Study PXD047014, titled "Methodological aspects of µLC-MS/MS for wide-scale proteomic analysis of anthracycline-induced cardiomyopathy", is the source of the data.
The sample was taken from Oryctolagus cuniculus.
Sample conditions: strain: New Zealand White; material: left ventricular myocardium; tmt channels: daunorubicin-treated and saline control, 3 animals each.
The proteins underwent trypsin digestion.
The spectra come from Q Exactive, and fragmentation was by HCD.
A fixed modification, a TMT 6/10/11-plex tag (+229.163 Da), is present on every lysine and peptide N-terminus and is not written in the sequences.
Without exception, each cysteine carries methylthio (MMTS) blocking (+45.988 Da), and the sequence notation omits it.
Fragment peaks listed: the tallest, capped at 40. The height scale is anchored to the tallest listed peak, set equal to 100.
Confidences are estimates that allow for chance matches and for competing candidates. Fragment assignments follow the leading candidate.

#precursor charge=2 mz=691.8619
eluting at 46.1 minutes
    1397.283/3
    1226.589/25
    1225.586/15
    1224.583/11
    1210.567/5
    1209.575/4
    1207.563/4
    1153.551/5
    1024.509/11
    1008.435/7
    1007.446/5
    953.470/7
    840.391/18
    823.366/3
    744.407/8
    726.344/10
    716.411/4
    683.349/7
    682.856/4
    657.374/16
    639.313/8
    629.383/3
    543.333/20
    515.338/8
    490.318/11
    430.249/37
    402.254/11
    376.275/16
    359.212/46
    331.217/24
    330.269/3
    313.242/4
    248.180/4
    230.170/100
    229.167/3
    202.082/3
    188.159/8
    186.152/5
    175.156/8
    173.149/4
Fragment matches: 376.28 = y1, 490.32 = y2, 639.31 = y3, 726.34 = y4, 840.39 = y5, 953.47 = y6, 1024.51 = y7, 359.21 = b1, 430.25 = b2, 543.33 = b3, 657.37 = b4, 744.41 = b5, 1007.45 = b7, 823.37 = y5-NH3, 331.22 = a1, 402.25 = a2, 515.34 = a3, 629.38 = a4, 716.41 = a5, 682.86 = precursor-H2O(2+), 683.35 = precursor-NH3(2+), 202.08 = int NS, 230.17 = whole tag
What it could be: {"EALNSCNK": "very strong"}
PTMs: only the fixed ones
Monoisotopic mass: 1381.7100 Da
Error: -0.5 ppm
Cleavages seen: 7 of 7
Protein match: Nucleolin (NCL, G1TVT0)
Protein positions: 549-556
Organism: Oryctolagus cuniculus
Precursor neutral mass: 1381.709 Da
Order taken from the database: none